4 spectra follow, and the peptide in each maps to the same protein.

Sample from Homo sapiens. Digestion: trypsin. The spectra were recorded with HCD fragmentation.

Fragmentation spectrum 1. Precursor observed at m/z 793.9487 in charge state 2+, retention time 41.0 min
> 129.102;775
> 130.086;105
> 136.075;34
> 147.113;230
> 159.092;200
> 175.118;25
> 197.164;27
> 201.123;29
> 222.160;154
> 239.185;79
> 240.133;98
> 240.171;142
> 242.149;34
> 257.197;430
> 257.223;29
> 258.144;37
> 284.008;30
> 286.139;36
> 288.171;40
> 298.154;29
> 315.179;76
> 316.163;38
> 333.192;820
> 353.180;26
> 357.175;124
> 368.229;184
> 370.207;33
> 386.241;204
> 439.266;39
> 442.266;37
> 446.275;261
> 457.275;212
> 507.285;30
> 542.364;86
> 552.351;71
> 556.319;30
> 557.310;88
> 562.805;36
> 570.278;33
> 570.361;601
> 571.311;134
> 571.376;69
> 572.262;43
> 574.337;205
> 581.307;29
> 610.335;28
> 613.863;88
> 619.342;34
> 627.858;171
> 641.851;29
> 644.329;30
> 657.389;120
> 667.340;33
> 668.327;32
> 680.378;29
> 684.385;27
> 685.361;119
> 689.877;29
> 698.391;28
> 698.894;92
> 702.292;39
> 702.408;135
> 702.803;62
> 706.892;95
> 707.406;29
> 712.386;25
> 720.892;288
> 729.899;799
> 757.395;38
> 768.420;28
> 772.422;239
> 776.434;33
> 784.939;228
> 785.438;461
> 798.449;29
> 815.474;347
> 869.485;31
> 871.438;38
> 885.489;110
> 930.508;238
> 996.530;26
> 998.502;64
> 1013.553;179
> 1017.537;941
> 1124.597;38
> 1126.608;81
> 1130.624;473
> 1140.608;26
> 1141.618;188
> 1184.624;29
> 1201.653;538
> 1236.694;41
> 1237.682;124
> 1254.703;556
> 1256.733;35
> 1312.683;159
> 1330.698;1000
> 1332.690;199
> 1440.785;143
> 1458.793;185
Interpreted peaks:
- 129.102: y1-H2O
- 130.086: y1-NH3
- 147.113: y1
- 159.092: Imm-W
- 201.123: IS internal
- 239.185: b2-H2O
- 240.133: KE-H2O internal
- 240.171: b2-NH3
- 242.149: LQ internal
- 257.197: b2
- 258.144: KE internal
- 315.179: y2-H2O
- 316.163: y2-NH3
- 333.192: y2
- 357.175: DLQ internal
- 368.229: b3-H2O
- 370.207: LQQ internal
- 386.241: b3
- 439.266: b4-H2O
- 442.266: KEAI internal
- 446.275: y3
- 457.275: b4
- 507.285: b9^2
- 542.364: a5
- 552.351: b5-H2O
- 556.319: y4-H2O
- 557.310: y4-NH3
- 562.805: b10-NH3^2
- 570.361: b5
- 571.311: b10^2
- 574.337: y4
- 619.342: b11-NH3^2
- 627.858: b11^2
- 657.389: b6
- 685.361: y5-NH3
- 712.386: b12-NH3^2
- 720.892: b12^2
- 729.899: y12^2
- 772.422: b7
- 784.939: prec-H2O^2
- 785.438: prec-NH3^2
- 798.449: y6-NH3
- 815.474: y6
- 930.508: y7
- 996.530: b9-NH3
- 1013.553: b9
- 1017.537: y8
- 1124.597: b10-NH3
- 1130.624: y9
- 1141.618: b10
- 1184.624: y10-NH3
- 1201.653: y10
- 1236.694: b11-H2O
- 1237.682: b11-NH3
- 1254.703: b11
- 1312.683: y11-H2O
- 1330.698: y11
- 1440.785: b12
- 1458.793: y12
Top hit: KKEAISDLQQLWK (confidence 99%)

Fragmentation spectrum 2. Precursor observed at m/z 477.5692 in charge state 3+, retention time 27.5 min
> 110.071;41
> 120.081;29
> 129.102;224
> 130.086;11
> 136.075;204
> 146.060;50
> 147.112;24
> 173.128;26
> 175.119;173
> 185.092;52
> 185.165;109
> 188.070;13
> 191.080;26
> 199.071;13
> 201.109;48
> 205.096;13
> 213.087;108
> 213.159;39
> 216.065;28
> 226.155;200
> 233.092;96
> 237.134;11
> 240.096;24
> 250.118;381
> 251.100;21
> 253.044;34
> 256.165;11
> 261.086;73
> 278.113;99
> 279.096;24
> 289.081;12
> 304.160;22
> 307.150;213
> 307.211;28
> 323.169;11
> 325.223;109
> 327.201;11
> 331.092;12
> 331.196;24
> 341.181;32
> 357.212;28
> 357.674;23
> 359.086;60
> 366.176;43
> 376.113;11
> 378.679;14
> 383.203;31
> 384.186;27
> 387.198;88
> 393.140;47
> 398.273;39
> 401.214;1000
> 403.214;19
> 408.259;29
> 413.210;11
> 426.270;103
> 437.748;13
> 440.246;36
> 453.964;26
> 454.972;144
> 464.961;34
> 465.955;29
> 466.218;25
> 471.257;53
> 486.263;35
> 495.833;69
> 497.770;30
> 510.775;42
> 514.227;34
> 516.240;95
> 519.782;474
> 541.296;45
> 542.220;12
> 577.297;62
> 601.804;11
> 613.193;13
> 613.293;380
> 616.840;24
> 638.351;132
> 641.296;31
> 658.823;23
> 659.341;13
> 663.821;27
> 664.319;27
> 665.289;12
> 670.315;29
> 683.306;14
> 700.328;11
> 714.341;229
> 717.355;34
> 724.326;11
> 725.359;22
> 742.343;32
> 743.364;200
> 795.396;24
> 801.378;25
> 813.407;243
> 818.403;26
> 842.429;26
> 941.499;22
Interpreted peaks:
- 136.075: Imm-Y
- 175.119: y1
- 185.092: DP-CO internal
- 201.109: y3^2
- 213.087: DP internal
- 226.155: PK internal
- 250.118: a2
- 251.100: YD-CO internal
- 261.086: b2-NH3
- 278.113: b2
- 279.096: YD internal
- 304.160: y2
- 307.150: y5^2
- 325.223: PKV internal
- 341.181: DPK internal
- 357.674: y6^2
- 376.113: b3-NH3
- 383.203: y3-H2O
- 384.186: y3-NH3
- 393.140: b3
- 401.214: y3
- 426.270: PKVT internal
- 471.257: y8^2
- 510.775: y9-H2O^2
- 516.240: y4
- 519.782: y9^2
- 577.297: y10^2
- 613.293: y5
- 638.351: PKVTPD internal
- 658.823: y11^2
- 700.328: b6-NH3
- 714.341: y6
- 717.355: b6
- 795.396: y7-H2O
- 801.378: b7-NH3
- 813.407: y7
- 818.403: b7
- 941.499: y8
Top hit: NYDPKVTPDPER (confidence 99%)

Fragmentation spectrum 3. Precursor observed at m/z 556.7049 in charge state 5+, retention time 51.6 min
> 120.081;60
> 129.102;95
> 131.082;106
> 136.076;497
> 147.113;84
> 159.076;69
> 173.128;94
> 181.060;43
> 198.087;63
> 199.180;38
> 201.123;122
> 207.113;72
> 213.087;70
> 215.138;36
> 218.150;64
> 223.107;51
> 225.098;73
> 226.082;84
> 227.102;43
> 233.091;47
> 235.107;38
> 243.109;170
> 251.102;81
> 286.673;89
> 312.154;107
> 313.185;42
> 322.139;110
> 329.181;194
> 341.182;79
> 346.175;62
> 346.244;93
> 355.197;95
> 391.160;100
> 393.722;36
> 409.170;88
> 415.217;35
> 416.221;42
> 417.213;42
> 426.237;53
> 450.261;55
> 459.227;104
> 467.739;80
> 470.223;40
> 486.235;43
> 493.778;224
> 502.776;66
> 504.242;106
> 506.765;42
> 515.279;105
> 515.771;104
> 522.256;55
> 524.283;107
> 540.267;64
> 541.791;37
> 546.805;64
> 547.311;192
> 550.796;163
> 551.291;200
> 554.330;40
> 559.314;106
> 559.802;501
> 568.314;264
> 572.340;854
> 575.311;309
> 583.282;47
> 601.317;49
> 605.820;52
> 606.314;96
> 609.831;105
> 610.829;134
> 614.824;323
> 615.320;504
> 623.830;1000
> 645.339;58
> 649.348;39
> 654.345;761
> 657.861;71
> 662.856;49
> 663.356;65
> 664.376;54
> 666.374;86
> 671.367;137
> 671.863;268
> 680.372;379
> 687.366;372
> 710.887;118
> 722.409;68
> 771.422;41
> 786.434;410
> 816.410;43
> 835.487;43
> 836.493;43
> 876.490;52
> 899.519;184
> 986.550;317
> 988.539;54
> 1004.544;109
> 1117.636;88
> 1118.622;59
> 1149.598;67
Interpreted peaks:
- 129.102: y1-H2O
- 131.082: SA-CO internal
- 136.076: Imm-Y
- 147.113: y1
- 159.076: SA internal
- 201.123: y2-NH3
- 207.113: AY-CO internal
- 213.087: DP internal
- 215.138: TL internal
- 218.150: y2
- 223.107: YS-CO internal
- 225.098: b2-H2O
- 226.082: b2-NH3
- 227.102: PE internal
- 233.091: YS-H2O internal
- 235.107: AY internal
- 243.109: b2
- 251.102: YS internal
- 286.673: y5^2
- 312.154: VDP internal
- 313.185: LAQ internal
- 322.139: SAY internal
- 329.181: EKA internal
- 341.182: PKD internal
- 346.244: y3
- 355.197: PEK internal
- 393.722: y7^2
- 409.170: SAYS internal
- 415.217: SLVD internal
- 416.221: b11^3
- 417.213: b7^2
- 426.237: PEKA internal
- 450.261: y8^2
- 459.227: b8-NH3^2
- 467.739: b8^2
- 470.223: DPEK internal
- 493.778: y9^2
- 515.279: b9-H2O^2
- 515.771: b9-NH3^2
- 524.283: b9^2
- 550.796: b10-H2O^2
- 551.291: b10-NH3^2
- 554.330: y5-H2O
- 559.802: b10^2
- 572.340: y5
- 575.311: y10^2
- 583.282: b5
- 610.829: y11^2
- 614.824: b11-H2O^2
- 615.320: b11-NH3^2
- 623.830: b11^2
- 645.339: y12-H2O^2
- 654.345: y12^2
- 671.367: b12-H2O^2
- 671.863: b12-NH3^2
- 680.372: b12^2
- 687.366: y6
- 710.887: y13^2
- 771.422: y21^3
- 786.434: y7
- 899.519: y8
- 986.550: y9
- 988.539: b18-H2O^2
Top hit: QNPKDIHTLAQLISAYSLVDPEKAK (confidence 99%)

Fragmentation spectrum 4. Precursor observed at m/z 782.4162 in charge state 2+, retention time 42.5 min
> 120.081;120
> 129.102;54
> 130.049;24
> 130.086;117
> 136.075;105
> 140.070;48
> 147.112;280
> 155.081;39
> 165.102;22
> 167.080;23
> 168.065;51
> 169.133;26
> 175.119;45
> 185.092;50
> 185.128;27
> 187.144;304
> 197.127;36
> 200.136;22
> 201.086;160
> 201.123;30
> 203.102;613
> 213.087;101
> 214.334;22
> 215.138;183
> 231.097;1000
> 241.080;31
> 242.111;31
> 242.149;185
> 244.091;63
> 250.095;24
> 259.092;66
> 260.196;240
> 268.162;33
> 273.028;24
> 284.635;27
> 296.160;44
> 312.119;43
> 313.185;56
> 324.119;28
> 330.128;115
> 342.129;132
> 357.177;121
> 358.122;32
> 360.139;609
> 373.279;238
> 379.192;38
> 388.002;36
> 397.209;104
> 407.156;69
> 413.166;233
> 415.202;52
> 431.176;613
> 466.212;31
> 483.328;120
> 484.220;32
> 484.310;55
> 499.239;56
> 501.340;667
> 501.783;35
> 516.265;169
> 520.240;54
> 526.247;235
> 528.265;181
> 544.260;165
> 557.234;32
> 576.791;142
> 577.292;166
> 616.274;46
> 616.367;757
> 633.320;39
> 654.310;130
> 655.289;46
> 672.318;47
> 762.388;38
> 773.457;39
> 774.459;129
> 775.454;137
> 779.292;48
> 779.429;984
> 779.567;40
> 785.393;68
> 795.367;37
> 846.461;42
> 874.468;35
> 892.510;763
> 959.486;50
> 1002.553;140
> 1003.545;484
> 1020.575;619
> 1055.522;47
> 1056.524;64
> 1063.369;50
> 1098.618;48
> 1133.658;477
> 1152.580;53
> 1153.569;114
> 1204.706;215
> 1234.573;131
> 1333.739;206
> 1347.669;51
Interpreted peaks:
- 129.102: y1-H2O
- 130.086: y1-NH3
- 136.075: Imm-Y
- 147.112: y1
- 185.128: AL internal
- 201.086: EA internal
- 203.102: a2
- 213.087: b2-H2O
- 231.097: b2
- 241.080: EE-H2O internal
- 242.149: LQ internal
- 244.091: N[+0.9840]Q internal
- 259.092: EE internal
- 260.196: y2
- 312.119: EEA-H2O internal
- 313.185: ALQ internal
- 330.128: EEA internal
- 342.129: b3-H2O
- 357.177: N[+0.9840]QI internal
- 360.139: b3
- 373.279: y3
- 407.156: YN[+0.9840]Q internal
- 413.166: b4-H2O
- 431.176: b4
- 483.328: y4-H2O
- 484.310: y4-NH3
- 501.340: y4
- 516.265: a5
- 520.240: QLYN[+0.9840] internal
- 526.247: b5-H2O
- 544.260: b5
- 616.367: y5
- 654.310: b6-H2O
- 655.289: b6-NH3
- 672.318: b6
- 779.429: y6
- 785.393: b7
- 892.510: y7
- 1003.545: y8-NH3
- 1020.575: y8
- 1133.658: y9
- 1204.706: y10
- 1333.739: y11
Top hit: TEEALQLYN[+0.9840]QIIK (confidence 98%)

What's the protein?
Signal recognition particle subunit SRP72 (SRP72, O76094).

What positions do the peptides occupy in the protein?
TEEALQLYNQIIK (242-254), KKEAISDLQQLWK (463-475), QNPKDIHTLAQLISAYSLVDPEKAK (476-500), NYDPKVTPDPER (565-576).

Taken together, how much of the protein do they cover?
63 of its 671 residues (9%).